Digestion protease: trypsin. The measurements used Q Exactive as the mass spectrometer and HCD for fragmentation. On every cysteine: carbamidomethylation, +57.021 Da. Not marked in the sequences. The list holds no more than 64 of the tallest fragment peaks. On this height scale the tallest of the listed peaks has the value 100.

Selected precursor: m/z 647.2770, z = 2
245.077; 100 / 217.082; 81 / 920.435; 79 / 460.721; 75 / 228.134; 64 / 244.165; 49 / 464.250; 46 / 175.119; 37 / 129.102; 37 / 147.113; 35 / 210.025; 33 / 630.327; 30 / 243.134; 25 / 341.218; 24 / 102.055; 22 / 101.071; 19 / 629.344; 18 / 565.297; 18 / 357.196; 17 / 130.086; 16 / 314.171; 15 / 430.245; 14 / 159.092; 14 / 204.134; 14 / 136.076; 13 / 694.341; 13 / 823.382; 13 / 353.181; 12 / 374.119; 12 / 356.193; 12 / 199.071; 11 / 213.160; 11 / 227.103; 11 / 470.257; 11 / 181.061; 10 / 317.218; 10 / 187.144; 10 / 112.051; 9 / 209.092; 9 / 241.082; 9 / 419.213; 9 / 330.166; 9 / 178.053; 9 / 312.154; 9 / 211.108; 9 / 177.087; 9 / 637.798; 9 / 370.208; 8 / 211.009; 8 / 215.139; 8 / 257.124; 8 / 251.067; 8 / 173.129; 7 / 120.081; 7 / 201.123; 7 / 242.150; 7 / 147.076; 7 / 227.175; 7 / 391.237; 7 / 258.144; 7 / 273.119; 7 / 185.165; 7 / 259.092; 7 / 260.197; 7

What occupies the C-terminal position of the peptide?
Residue: lysine (K).

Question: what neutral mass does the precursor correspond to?
1292.539 Da, obtained as 2 × (m/z − 1.00728).

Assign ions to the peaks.
ion	m/z
y1 +K	147.113
y4 +PGY	464.250
y5 +T	565.297
y6 +E	694.341
y7 +E	823.382
y8 +P	920.435
y8^2+	460.721
b2 +DE	245.077
b3 +E	374.119
y1-18	129.102
y1-17	130.086
a2	217.082
internal EP-18	209.092
internal EP	227.103
internal EE-18	241.082
internal EE	259.092
imm. E	102.055
imm. Y	136.076

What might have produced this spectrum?
DEEPEETPGYK
Posterior probability: 99%

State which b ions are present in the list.
b2 and b3.

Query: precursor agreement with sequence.
Computed m/z 647.2777, giving -1.1 ppm error.